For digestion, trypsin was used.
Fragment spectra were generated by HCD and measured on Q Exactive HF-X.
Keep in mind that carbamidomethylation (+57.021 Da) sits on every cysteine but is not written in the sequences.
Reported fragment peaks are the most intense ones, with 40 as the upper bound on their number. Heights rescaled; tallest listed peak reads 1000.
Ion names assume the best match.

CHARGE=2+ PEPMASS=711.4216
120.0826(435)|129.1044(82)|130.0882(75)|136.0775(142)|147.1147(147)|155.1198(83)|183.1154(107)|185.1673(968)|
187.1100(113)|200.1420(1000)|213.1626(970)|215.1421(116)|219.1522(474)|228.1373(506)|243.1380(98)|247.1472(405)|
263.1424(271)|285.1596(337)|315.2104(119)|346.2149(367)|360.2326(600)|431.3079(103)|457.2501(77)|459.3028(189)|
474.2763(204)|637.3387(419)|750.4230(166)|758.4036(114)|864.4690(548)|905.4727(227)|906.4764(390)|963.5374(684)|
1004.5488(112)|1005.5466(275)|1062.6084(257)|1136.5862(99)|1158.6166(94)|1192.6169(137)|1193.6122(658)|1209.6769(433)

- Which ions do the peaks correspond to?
  120.0826: Imm-F; 129.1044: y1-H2O; 130.0882: y1-NH3; 136.0775: Imm-Y; 147.1147: y1; 185.1673: a2; 200.1420: int(NI-CO); 213.1626: b2; 219.1522: int(VF-CO); 228.1373: int(NI); 247.1472: int(VF); 346.2149: y3; 360.2326: b3; 431.3079: a4; 457.2501: y4-NH3; 459.3028: b4; 474.2763: y4; 637.3387: y5; 750.4230: y6; 864.4690: y7; 963.5374: y8; 1062.6084: y9; 1209.6769: y10

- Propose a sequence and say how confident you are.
  - IVFVVNIYQAQK, probability 99%

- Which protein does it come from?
  TerD family protein (RAK27_13145, A0AAW9JVI9, Carnobacterium maltaromaticum), residues 117 to 128.

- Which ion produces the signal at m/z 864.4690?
  m/z 864.4690 is assigned as y7, that is, the last 7 residues (NIYQAQK), charge 1+.

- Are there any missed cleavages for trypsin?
  None present.

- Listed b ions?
  b2, b3 and b4.